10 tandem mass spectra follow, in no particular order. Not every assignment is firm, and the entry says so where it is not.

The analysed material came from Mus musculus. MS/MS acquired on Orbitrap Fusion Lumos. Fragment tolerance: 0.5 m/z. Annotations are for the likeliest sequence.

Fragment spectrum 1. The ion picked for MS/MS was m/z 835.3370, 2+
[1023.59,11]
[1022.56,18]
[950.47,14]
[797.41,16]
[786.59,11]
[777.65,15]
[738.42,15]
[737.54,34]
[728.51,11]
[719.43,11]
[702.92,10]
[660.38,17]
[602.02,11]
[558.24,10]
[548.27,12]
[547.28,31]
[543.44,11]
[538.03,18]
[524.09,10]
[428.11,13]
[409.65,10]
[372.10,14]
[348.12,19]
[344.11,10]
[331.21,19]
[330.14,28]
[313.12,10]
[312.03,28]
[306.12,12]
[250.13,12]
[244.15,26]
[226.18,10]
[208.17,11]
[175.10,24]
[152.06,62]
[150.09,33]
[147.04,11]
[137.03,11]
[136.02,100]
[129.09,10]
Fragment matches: none
Plausible peptides: none found

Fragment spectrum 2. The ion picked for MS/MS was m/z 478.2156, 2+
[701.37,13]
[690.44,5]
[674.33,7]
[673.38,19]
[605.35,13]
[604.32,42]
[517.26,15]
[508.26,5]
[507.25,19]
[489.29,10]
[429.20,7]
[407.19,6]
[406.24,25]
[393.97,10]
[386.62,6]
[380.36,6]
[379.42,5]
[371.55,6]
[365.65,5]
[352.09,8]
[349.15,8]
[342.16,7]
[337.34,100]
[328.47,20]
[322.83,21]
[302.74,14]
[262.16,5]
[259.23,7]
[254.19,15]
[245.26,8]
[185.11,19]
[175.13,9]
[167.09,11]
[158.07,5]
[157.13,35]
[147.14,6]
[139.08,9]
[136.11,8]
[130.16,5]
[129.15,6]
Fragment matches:
m/z 157.13: a2
m/z 167.09: b2-H2O
m/z 175.13: y1
m/z 185.11: b2
m/z 254.19: b3-H3PO4
m/z 262.16: y2
m/z 302.74: y6²⁺
m/z 337.34: y7-H3PO4²⁺
m/z 349.15: y3
m/z 352.09: b3
m/z 393.97: y8-H3PO4²⁺
m/z 406.24: y4
m/z 407.19: y4 M+1
m/z 489.29: y5-H2O
m/z 507.25: y5
m/z 508.26: y5 M+1
m/z 604.32: y6
m/z 605.35: y6 M+1
m/z 673.38: y7-H3PO4
m/z 674.33: y7-H3PO4 M+1
Plausible peptides:
1) ALS(ph)PTGSSR | firm
Error: -0.6 ppm

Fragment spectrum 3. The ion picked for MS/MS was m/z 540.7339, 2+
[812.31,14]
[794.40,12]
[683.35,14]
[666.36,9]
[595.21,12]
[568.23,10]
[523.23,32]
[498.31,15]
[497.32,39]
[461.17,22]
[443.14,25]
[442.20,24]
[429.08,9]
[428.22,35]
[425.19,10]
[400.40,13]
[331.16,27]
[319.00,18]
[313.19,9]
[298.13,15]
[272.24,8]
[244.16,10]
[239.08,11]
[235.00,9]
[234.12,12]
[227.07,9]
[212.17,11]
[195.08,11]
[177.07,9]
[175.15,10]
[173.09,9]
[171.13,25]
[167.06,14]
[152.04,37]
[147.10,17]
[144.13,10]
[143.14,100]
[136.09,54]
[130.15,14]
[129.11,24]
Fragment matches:
m/z 129.11: y1-H2O
m/z 143.14: a2
m/z 147.10: y1
m/z 171.13: b2
m/z 234.12: y2
m/z 272.24: a3
m/z 298.13: y5²⁺
m/z 313.19: y3-H2O
m/z 331.16: y3
m/z 497.32: y5-H3PO4
m/z 568.23: y6-H3PO4
m/z 595.21: y5
m/z 666.36: y6
m/z 683.35: y7-H3PO4
m/z 812.31: y8-H3PO4
Plausible peptides:
1) GLEDAPS(ph)PSK | firm
Error: -0.3 ppm

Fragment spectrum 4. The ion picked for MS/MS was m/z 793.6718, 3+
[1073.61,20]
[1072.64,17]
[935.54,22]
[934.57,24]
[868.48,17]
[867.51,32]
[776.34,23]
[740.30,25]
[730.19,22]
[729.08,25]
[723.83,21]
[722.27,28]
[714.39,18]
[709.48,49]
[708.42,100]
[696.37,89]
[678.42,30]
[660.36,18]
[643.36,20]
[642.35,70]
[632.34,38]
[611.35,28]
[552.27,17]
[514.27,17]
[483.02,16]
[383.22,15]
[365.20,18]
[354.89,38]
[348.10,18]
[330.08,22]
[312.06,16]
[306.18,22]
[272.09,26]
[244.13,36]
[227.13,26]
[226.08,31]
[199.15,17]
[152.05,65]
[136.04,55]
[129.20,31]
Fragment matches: none
Plausible peptides: no reliable match

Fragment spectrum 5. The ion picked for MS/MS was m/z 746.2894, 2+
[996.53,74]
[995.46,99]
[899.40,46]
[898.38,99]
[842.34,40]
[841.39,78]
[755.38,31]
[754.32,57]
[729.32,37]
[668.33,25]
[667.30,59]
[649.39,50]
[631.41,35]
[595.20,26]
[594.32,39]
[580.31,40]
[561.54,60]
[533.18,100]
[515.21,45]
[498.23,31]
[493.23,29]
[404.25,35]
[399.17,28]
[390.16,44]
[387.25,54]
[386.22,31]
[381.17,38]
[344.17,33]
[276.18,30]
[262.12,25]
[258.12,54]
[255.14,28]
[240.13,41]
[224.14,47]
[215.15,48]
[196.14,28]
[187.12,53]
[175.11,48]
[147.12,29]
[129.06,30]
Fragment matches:
m/z 175.11: y1
m/z 255.14: b4-H2O
m/z 262.12: y2
m/z 399.17: b6-H3PO4
m/z 493.23: y5
m/z 498.23: y11²⁺
m/z 580.31: y6
m/z 594.32: b7
m/z 667.30: y7
m/z 668.33: y7 M+1
m/z 754.32: y8
m/z 755.38: y8 M+1
m/z 841.39: y9
m/z 842.34: y9 M+1
m/z 898.38: y10
m/z 899.40: y10 M+1
m/z 995.46: y11
m/z 996.53: y11 M+1
Plausible peptides:
1) GGTGGS(ph)PGSSSSSGSSR | fair
2) GGT(ph)GGSPGSSSSSGSSR | speculative

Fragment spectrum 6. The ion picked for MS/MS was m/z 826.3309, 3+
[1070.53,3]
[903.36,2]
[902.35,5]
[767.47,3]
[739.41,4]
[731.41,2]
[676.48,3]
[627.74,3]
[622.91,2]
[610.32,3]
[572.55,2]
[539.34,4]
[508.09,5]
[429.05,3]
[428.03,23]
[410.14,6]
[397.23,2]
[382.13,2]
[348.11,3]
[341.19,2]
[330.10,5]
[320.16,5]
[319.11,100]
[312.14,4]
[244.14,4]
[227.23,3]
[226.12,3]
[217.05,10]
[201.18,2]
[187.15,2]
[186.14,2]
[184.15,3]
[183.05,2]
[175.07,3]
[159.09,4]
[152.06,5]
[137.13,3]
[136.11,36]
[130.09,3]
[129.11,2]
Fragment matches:
m/z 136.11: imm(Y)
m/z 159.09: imm(W)
m/z 175.07: y1
m/z 186.14: b2
m/z 539.34: y4
m/z 610.32: y5
m/z 731.41: b6
m/z 902.35: y7
m/z 903.36: y7 M+1
m/z 1070.53: y9
Plausible peptides:
1) NADDWENFTFS(ph)PAYEASYNR | good
2) NADDWENFT(ph)FSPAYEASYNR | speculative
Error: +2.6 ppm

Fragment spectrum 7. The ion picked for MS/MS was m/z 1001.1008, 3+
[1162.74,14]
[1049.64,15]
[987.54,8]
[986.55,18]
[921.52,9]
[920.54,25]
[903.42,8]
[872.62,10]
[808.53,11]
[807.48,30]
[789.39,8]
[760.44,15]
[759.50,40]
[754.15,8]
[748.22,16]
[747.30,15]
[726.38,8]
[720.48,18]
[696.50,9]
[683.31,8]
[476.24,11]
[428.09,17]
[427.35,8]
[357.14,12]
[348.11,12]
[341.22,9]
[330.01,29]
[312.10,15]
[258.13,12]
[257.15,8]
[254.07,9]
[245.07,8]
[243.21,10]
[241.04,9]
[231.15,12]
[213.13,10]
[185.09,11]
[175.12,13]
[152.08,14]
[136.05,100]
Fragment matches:
m/z 136.05: imm(Y)
m/z 175.12: y1 or b2
m/z 258.13: b3-H2O
m/z 357.14: b4-H2O
m/z 476.24: b5 or y4
m/z 720.48: y6
m/z 747.30: y13²⁺
m/z 789.39: y7-H2O
m/z 807.48: y7
m/z 808.53: y7 M+1
m/z 903.42: y8-NH3
m/z 920.54: y8
m/z 921.52: y8 M+1
m/z 1049.64: y9
m/z 1162.74: y10
Plausible peptides:
1) SSTVTS(ph)DDNDNEYTTELELSPFSTIR | speculative
2) SS(ph)TVTSDDNDNEYTTELELSPFSTIR | speculative
3) SSTVT(ph)SDDNDNEYTTELELSPFSTIR | speculative
4) SST(ph)VTSDDNDNEYTTELELSPFSTIR | speculative

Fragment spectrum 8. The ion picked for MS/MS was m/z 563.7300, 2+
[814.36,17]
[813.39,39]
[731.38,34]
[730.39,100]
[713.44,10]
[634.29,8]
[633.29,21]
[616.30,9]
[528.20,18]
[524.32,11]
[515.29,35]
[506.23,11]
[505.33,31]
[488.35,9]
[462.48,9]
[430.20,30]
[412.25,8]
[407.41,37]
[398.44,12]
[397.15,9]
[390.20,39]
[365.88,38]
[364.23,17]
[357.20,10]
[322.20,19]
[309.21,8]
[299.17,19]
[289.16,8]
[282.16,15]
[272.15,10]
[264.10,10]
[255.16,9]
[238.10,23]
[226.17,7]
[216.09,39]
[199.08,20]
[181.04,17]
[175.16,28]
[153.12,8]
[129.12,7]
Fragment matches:
m/z 175.16: y1
m/z 199.08: b2-NH3
m/z 216.09: b2
m/z 272.15: y2-NH3
m/z 289.16: y2
m/z 299.17: b3-H3PO4
m/z 365.88: y6²⁺
m/z 390.20: y3
m/z 397.15: b3
m/z 407.41: y7-H3PO4²⁺
m/z 505.33: y4
m/z 506.23: y4 M+1
m/z 524.32: b5-H3PO4
m/z 616.30: y5-NH3
m/z 633.29: y5
m/z 634.29: y5 M+1
m/z 730.39: y6
m/z 731.38: y6 M+1
m/z 813.39: y7-H3PO4
m/z 814.36: y7-H3PO4 M+1
Plausible peptides:
1) SQT(ph)PQDTNR | firm
Error: +0.2 ppm

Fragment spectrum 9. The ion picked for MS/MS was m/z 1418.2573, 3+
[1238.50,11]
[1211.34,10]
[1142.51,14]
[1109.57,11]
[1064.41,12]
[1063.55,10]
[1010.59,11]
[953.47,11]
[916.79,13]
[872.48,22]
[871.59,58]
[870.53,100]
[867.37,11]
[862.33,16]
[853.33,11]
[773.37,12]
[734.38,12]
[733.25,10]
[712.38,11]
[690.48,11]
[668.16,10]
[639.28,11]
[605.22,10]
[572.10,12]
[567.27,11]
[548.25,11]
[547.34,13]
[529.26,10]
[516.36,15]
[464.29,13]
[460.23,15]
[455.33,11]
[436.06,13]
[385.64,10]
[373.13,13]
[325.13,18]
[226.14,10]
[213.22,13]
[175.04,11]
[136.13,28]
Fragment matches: none
Plausible peptides: no confident match

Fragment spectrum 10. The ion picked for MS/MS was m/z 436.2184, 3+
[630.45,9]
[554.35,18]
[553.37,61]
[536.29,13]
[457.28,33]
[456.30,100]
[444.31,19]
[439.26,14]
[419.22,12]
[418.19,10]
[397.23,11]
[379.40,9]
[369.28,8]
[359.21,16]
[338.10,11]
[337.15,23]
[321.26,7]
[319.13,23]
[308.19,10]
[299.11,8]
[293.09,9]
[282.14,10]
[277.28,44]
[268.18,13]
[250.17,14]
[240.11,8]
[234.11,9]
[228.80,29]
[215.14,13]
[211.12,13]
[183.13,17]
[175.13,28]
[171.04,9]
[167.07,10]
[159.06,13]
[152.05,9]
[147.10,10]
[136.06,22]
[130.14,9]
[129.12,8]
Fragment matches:
m/z 171.04: b2-H2O
m/z 175.13: y1
m/z 228.80: y4²⁺ or b5-H3PO4²⁺
m/z 277.28: y5²⁺
m/z 321.26: b6²⁺
m/z 359.21: y3
m/z 439.26: y4-NH3
m/z 456.30: y4
m/z 457.28: y4 M+1
m/z 553.37: y5
m/z 554.35: y5 M+1
Plausible peptides:
1) TSS(ph)PTSLPPLAR | tentative
2) TSSPTS(ph)LPPLAR | speculative
3) TS(ph)SPTSLPPLAR | speculative
4) T(ph)SSPTSLPPLAR | speculative